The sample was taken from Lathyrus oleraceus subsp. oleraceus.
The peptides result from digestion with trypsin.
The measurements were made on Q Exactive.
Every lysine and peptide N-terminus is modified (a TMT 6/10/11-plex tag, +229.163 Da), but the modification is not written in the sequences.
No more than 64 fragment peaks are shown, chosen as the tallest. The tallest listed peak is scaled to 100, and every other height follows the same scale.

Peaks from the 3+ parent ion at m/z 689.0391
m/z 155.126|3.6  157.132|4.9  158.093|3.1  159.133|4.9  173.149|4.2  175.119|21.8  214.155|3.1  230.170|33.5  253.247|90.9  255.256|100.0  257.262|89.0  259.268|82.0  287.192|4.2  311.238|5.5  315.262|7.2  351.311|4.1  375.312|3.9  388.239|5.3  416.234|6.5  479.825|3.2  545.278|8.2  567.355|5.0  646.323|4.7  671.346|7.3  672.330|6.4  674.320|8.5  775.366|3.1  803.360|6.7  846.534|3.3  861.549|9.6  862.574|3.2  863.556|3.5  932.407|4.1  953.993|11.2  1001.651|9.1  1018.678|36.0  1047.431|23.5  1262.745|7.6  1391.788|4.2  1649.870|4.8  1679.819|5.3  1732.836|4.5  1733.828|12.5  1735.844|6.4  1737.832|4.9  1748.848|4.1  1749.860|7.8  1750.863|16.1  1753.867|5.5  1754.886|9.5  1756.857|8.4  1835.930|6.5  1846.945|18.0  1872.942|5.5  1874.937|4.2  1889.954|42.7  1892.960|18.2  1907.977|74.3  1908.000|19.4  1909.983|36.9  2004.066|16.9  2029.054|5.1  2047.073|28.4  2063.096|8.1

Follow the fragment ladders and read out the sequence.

Precursor at m/z 689.0391 and 3+, hence neutral mass 2064.095 Da.

The y ions, taken from the C-terminus, build up from water plus a proton (19.018):
y1 175.119: +156.101 = R
y 1018.678: +843.559 = unidentified residues
y 1262.745: +244.067 = perhaps D + E (order unknown)
y 1391.788: +129.043 = E
y 1649.870: +258.082 = a gap consistent with E + E
Going from the last y ion to the whole peptide (MH+): 415.23 = perhaps W, or A + D, or E + G, after taking off the terminal +229.16 (order unknown)

b ladder from the N-terminus, baseline proton = 1.007:
b1 287.192: +286.185 = G with the terminal +229.16
b2 416.234: +129.042 = E
b3 545.278: +129.044 = E
b4 674.320: +129.042 = E
b5 803.360: +129.040 = E
b6 932.407: +129.047 = E
b7 1047.431: +115.024 = D

From these steps alone: GEEEEED[843.559]R.

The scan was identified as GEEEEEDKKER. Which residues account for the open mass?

843.559 Da is K(tmt)K(tmt)E, whose residues add up to 843.558.
Whole peptide: calculated 2064.094 Da, measured 2064.095.

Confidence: 0.99
Fragment assignments:
158.093 → y(1)-NH3
175.119 → y(1)
230.170 → cleaved tag
287.192 → b(1)
388.239 → a(2)
416.234 → b(2)
545.278 → b(3)
567.355 → y(5) 2+
646.323 → a(4)
674.320 → b(4)
775.366 → a(5)
803.360 → b(5)
932.407 → b(6)
1001.651 → y(4)-NH3
1018.678 → y(4)
1047.431 → b(7)
1262.745 → y(6)
1391.788 → y(7)
1649.870 → y(9)